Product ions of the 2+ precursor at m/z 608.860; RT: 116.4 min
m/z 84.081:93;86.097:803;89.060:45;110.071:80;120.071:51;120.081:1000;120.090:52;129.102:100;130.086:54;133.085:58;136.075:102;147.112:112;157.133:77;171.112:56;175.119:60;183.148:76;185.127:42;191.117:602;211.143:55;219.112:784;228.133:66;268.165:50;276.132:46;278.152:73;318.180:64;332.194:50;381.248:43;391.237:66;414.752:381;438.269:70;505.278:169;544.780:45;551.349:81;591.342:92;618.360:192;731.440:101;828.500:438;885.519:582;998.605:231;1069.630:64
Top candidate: FALGPLLNIMK
Confidence: 0.99
Also possible: none close
Modifications: none | Elemental formula: C58H97N13O13S | Calculated mass: 1215.7050 Da | Explained intensity: 90% | Bond coverage: 10 of 10 | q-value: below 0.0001 | Taxon: Bacillus atrophaeus | Measured neutral mass: 1215.705 Da
Labelled peaks: immonium K-NH3 = 84.081, immonium L/I = 86.097, immonium F = 120.081, y1-H2O = 129.102, y1-NH3 = 130.086, y1 = 147.112, int. AL-CO = 157.133, int. LG = 171.112, int. PL-CO = 183.148, int. AL = 185.127, a2 = 191.117, int. PL = 211.143, b2 = 219.112, int. LN = 228.133, int. LGP = 268.165, y2 = 278.152, b3 = 332.194, int. LGPL = 381.248, y3 = 391.237, y7²⁺ = 414.752, int. PLLN = 438.269, y4 = 505.278, int. PLLNI = 551.349, y5 = 618.360, y6 = 731.440, y7 = 828.500, y8 = 885.519, y9 = 998.605, y10 = 1069.630

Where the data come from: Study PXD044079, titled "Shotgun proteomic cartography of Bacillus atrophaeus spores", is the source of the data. The sample analysed here came from Bacillus atrophaeus ATCC 9372. The sample: strain: ATCC 9372; material: spores; extract: SDS-PAGE single band, trypsin digest. Protease: trypsin. For these measurements the instrument was Q Exactive HF.